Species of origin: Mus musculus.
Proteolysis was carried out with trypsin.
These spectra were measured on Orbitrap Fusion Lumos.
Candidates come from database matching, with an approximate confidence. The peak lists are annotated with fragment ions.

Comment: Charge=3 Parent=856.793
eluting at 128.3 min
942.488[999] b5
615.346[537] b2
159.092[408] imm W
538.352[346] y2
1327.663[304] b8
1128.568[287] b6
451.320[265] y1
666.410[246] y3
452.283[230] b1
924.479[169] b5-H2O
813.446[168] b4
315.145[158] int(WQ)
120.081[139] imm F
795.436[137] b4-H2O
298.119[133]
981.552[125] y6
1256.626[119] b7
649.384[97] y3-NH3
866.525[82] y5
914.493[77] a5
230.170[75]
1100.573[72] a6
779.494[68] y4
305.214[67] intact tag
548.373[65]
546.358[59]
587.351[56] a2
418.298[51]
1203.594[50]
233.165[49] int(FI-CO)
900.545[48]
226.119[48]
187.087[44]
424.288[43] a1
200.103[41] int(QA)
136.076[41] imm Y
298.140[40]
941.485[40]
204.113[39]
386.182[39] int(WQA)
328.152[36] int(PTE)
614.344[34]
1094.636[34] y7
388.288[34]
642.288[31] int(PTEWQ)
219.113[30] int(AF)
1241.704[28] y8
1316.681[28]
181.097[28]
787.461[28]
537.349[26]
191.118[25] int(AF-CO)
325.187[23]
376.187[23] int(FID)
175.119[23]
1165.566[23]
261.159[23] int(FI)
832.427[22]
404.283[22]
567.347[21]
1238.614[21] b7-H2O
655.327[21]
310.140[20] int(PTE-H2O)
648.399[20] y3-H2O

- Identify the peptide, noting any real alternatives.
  {"[TMTpro]-FYPTEWQAFIDSLQSK[TMTpro]": "99%"}